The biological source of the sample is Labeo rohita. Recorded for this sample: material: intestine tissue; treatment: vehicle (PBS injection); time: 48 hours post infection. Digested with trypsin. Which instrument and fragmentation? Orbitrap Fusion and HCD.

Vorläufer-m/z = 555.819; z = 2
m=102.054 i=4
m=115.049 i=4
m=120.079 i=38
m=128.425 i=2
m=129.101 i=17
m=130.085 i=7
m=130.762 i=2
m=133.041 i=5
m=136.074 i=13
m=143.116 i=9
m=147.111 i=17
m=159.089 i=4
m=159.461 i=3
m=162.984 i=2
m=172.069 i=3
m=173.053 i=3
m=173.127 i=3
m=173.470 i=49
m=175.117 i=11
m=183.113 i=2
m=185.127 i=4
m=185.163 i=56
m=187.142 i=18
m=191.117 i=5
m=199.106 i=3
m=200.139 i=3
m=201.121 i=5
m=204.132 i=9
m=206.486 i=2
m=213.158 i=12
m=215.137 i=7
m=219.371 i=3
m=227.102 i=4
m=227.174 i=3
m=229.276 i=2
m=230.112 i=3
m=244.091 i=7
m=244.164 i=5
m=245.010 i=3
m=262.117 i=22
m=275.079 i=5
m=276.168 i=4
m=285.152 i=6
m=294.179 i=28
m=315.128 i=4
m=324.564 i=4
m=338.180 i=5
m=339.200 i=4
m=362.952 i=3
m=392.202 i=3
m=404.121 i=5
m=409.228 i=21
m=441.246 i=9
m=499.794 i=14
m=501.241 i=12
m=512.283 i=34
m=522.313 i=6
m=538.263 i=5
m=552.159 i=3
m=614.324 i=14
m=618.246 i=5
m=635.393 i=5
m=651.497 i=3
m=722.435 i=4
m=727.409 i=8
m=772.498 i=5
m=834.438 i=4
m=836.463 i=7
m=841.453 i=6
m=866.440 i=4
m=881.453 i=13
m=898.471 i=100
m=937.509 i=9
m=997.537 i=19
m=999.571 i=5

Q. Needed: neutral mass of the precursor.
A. First m/z − 1.00728, then × 2: 1109.623 Da.

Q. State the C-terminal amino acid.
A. R, arginine.

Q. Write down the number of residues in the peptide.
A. Peptide length = 9 residues.

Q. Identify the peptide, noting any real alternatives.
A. IVGNLLYYR [99%]

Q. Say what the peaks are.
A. 898.47 [y7] | 185.16 [a2] | 997.54 [y8] | 614.32 [y4] | 136.07 [imm(Y)] | 213.16 [b2] | 501.24 [y3] | 175.12 [y1] | 727.41 [y5] | 285.15 [internal GNL] | 841.45 [y6] | 338.18 [y2]

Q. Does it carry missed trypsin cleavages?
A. There are none.

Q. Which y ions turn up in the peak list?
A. y1, y2, y3, y4, y5, y6, y7 and y8.

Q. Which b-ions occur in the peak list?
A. b2.